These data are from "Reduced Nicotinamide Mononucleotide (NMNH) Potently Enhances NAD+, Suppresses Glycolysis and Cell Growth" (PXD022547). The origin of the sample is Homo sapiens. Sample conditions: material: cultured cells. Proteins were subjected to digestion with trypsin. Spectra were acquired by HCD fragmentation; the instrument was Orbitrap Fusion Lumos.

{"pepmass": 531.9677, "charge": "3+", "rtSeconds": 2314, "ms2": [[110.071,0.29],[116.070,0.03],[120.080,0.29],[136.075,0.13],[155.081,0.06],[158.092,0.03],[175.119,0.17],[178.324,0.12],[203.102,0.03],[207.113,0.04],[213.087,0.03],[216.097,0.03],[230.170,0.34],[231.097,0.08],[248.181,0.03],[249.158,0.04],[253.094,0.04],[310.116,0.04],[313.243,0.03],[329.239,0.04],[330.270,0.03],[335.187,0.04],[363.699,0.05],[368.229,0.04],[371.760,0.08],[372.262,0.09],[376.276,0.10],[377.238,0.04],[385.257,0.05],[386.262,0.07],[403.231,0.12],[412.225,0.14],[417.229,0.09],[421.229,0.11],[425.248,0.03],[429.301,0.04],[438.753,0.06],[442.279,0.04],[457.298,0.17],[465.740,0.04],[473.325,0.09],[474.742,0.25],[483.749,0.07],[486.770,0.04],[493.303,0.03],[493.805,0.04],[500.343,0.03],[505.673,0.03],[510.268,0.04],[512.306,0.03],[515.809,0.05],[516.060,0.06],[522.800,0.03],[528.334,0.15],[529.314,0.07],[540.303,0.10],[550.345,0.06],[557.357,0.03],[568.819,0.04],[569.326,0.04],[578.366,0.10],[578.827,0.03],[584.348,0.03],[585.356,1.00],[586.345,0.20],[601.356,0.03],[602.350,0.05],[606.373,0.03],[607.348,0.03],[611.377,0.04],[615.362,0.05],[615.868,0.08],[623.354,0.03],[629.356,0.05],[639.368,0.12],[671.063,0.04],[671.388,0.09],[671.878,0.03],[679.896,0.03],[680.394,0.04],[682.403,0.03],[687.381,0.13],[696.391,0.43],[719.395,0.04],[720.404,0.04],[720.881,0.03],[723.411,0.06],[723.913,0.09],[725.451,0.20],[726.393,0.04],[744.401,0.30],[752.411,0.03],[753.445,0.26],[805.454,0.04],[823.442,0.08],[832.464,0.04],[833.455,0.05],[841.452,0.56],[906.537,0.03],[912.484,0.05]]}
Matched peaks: 585.356 = b5+ | 841.452 = y9+ | 230.170 = tag ion | 744.401 = y8+ | 753.445 = b7+ | 725.451 = a7+ | 457.298 = b3+ | 175.119 = y1+ | 528.334 = b4+ | 412.225 = y9-H2O++ | 687.381 = y7+ | 421.229 = y9++ | 823.442 = y9-H2O+ | 386.262 = b2+ | 529.314 = y5+ | 912.484 = y10+ | 363.699 = y8-H2O++ | 385.257 = y3+ | 329.239 = b1+ | 726.393 = y8-H2O+ | 335.187 = y7-H2O++ | 368.229 = y3-NH3+ | 442.279 = y4+ | 429.301 = a3+ | 682.403 = b6+ | 158.092 = y1-NH3+ | 500.343 = a4+ | 216.097 = int. GTG | 557.357 = a5+ | 425.248 = y4-NH3+
Sequence: [+229.1629]-VGAAGPAPGTGSGPLR, near certain
Mods: a TMT 6/10/11-plex tag on the N-terminus
Chemical formula: C66[13C]4H117N20[15N]O21
Calculated mass: 1592.8837 Da
Share of listed intensity explained: 47%
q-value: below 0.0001
Protein match: E3 ubiquitin-protein ligase HECTD3 (HECTD3, Q5T447)
Taxon: Homo sapiens
Observed mass: 1592.881 Da
Order taken from the database: T10-G11, P14-L15